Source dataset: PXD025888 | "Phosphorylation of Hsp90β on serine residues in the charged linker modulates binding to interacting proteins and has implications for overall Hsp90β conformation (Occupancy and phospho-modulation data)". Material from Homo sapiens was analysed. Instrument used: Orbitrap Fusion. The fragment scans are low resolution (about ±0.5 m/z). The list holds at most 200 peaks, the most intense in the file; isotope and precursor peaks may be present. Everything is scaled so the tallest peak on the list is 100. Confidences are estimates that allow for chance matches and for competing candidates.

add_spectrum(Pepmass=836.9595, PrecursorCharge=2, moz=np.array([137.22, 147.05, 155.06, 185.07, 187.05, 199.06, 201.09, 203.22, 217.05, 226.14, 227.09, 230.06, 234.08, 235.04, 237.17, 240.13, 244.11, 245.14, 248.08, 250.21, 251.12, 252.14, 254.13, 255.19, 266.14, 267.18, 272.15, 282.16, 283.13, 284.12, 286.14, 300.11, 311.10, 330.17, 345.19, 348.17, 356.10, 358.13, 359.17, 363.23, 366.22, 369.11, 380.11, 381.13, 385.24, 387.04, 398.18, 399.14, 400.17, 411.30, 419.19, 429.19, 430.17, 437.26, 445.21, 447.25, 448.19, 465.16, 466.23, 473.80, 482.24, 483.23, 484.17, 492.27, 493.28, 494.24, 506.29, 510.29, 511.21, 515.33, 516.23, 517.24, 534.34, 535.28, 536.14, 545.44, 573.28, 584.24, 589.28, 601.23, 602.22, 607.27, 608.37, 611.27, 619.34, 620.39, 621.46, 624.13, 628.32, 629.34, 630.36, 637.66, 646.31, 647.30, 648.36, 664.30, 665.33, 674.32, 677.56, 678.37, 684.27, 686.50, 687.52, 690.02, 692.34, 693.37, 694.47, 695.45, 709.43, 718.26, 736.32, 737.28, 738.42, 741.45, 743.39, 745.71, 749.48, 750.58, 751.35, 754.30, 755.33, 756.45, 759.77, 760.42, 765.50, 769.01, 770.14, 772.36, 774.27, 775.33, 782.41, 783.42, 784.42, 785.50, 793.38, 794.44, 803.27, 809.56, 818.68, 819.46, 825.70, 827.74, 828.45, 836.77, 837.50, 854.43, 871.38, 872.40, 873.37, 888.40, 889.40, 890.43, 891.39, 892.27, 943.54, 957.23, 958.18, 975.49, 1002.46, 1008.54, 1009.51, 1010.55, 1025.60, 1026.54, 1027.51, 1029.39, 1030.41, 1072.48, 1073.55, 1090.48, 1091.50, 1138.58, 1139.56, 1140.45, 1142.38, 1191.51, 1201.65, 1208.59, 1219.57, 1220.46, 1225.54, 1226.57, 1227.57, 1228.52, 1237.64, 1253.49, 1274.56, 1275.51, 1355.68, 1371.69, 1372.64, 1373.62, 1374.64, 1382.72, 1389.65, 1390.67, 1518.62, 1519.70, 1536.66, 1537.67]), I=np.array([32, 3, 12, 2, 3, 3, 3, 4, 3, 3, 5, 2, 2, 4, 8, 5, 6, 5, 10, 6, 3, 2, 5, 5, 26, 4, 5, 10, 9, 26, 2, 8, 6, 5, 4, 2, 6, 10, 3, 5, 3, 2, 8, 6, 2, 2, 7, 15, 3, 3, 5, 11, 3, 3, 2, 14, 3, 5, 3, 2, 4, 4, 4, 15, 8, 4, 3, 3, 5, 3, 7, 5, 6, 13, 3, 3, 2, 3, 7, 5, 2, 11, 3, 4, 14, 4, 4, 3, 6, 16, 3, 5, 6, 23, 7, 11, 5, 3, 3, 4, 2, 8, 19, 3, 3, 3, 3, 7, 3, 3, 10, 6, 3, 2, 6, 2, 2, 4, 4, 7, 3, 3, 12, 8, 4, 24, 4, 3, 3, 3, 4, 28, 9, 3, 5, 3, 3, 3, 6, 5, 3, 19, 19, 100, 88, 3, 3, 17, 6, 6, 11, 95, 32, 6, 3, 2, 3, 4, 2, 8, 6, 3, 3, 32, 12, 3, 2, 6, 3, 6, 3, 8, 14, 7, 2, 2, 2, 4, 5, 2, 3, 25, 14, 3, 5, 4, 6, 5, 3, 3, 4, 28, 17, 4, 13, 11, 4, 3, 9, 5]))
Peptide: K(+8)YFSLK(+8)PEEK(+8)DEK(+8) (very high)
Calculated mass: 1671.9025 Da
Share of listed intensity explained: 45%
Taxon: Homo sapiens
Order taken from the database: none
Peak identities: 155.06 y1+; 266.14 y2-H2O+; 272.15 a2+; 282.16 b2-H2O+; 284.12 y2+; 300.11 b2+; 399.14 y3+; 400.17 y3+ isotope; 419.19 a3+; 429.19 b3-H2O+; 447.25 b3+; 448.19 b3+ isotope; 516.23 b4-H2O+; 535.28 y4+; 536.14 y4+ isotope; 619.34 a5+; 629.34 b5-H2O+; 646.31 y5-H2O+; 647.30 b5+; 648.36 b5+ isotope; 664.30 y5+; 665.33 y5+ isotope; 687.52 y11++; 765.50 b6-H2O+; 769.01 y12++; 783.42 b6+; 784.42 b6+ isotope; 793.38 y6+; 794.44 y6+ isotope; 827.74 precursor-H2O++; 872.40 y7-H2O+; 890.43 y7+; 891.39 y7+ isotope; 1008.54 y8-H2O+; 1026.54 y8+; 1027.51 y8+ isotope; 1138.58 b9+; 1139.56 y9+; 1140.45 y9+ isotope; 1208.59 y10-H2O+; 1226.57 y10+; 1227.57 y10+ isotope; 1355.68 y11-H2O+; 1371.69 b11-H2O+; 1372.64 b11-NH3+; 1373.62 y11+; 1374.64 y11+ isotope; 1389.65 b11+; 1390.67 b11+ isotope; 1536.66 y12+; 1537.67 y12+ isotope